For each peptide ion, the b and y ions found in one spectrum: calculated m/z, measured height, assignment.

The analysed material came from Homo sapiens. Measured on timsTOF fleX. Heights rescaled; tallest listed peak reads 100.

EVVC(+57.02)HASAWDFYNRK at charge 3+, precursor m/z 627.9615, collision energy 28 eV
303.214; 48.00 [y2]
328.187; 52.00 [b3]
364.198; 77.34 [y5 2+]
417.257; 47.34 [y3]
488.217; 35.33 [b4]
514.751; 62.65 [y7 2+]
550.270; 33.33 [y8 2+]
578.248; 78.66 [b10 2+]
580.320; 56.69 [y4]
593.786; 68.65 [y9 2+]
625.276; 53.32 [b5]
629.304; 62.01 [y10 2+]
696.313; 8.67 [b6]
697.834; 92.68 [y11 2+]
727.389; 100.00 [y5]
777.849; 48.66 [y12 2+]
827.383; 41.33 [y13 2+]
842.416; 53.32 [y6]
854.383; 26.66 [b8]
876.917; 34.01 [y14 2+]
1028.495; 26.66 [y7]
1155.489; 40.67 [b10]
1186.564; 14.66 [y9]
1257.601; 38.67 [y10]

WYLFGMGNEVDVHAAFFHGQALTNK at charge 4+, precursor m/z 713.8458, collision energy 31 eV
350.150; 100.00 [b2]
463.234; 47.90 [b3]
652.841; 67.24 [y12 2+]
721.370; 83.20 [y13 2+]
770.905; 59.67 [y14 2+]
828.418; 100.00 [y15 2+]
868.464; 28.56 [y8]
877.952; 42.02 [y16 2+]
1028.006; 92.43 [y19 2+]
1098.471; 22.69 [b9]
1122.037; 35.30 [y21 2+]
1195.571; 43.70 [y22 2+]
1304.675; 43.70 [y12]

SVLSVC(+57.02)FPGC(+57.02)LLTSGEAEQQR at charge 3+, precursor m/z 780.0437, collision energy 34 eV
300.192; 71.29 [b3]
431.236; 52.20 [y3]
452.710; 90.43 [y8 2+]
486.292; 47.83 [b5]
503.233; 83.50 [y9 2+]
559.775; 93.90 [y10 2+]
560.279; 21.74 [y4]
631.316; 70.46 [y5]
646.323; 62.60 [b6]
696.333; 52.20 [y12 2+]
760.358; 60.89 [y6]
773.370; 84.33 [y14 2+]
793.391; 45.21 [b7]
817.380; 48.71 [y7]
846.904; 22.61 [y15 2+]
890.444; 91.31 [b8]
904.412; 38.26 [y8]
926.919; 81.74 [y16 2+]
947.466; 100.00 [b9]
1005.460; 63.48 [y9]
1107.496; 9.56 [b10]
1118.544; 20.87 [y10]
1220.580; 22.61 [b11]

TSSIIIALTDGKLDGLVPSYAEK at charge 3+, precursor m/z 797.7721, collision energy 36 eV
276.119; 5.55 [b3]
389.203; 39.40 [b4]
397.208; 18.18 [y7 2+]
502.287; 58.06 [b5]
510.256; 36.35 [y4]
597.288; 33.33 [y5]
615.371; 15.66 [b6]
657.387; 36.35 [b13 2+]
686.408; 40.92 [b7]
694.341; 100.00 [y6]
714.901; 69.68 [b14 2+]
743.412; 38.38 [b15 2+]
746.388; 57.08 [y14 2+]
793.409; 27.27 [y7]
796.912; 81.84 [y15 2+]
799.492; 36.87 [b8]
799.954; 34.84 [b16 2+]
849.488; 56.54 [b17 2+]
853.454; 54.05 [y16 2+]
888.973; 84.86 [y17 2+]
900.540; 64.16 [b9]
906.493; 17.68 [y8]
945.515; 49.49 [y18 2+]
963.515; 26.76 [y9]
1002.057; 39.40 [y19 2+]
1058.580; 62.65 [b21 2+]
1058.599; 42.43 [y20 2+]
1078.542; 28.78 [y10]
1102.115; 30.81 [y21 2+]
1145.631; 54.54 [y22 2+]
1191.626; 23.23 [y11]
1313.767; 37.38 [b13]
1428.794; 20.20 [b14]

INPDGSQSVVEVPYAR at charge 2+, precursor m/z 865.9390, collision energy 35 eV
506.272; 97.80 [y4]
584.267; 10.87 [b6]
605.341; 54.35 [y5]
734.383; 57.62 [y6]
833.452; 54.35 [y7]
1019.552; 54.35 [y9]
1126.537; 100.00 [b11]
1147.611; 34.79 [y10]
1225.606; 14.14 [b12]
1503.744; 34.79 [y14]

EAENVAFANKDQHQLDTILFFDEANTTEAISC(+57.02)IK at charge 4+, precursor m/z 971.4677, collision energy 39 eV
330.130; 75.00 [b3]
444.173; 59.18 [b4]
461.239; 54.15 [y8 2+]
507.260; 25.83 [y4]
568.784; 8.33 [y10 2+]
620.344; 48.34 [y5]
691.381; 84.18 [y6]
799.872; 85.84 [y14 2+]
820.423; 48.34 [y7]
832.384; 63.33 [b8]
921.471; 100.00 [y8]
956.445; 60.01 [b17 2+]
1012.987; 58.35 [b18 2+]
1022.519; 45.83 [y9]
1069.529; 74.17 [b19 2+]
1136.562; 20.84 [y10]
1143.063; 82.52 [b20 2+]
1189.548; 46.66 [b11]
1207.599; 27.49 [y11]
1216.598; 62.50 [b21 2+]
1274.111; 78.32 [b22 2+]
1336.641; 50.00 [y12]
1374.151; 35.84 [b24 2+]
1431.172; 42.50 [b25 2+]
1481.696; 46.66 [b26 2+]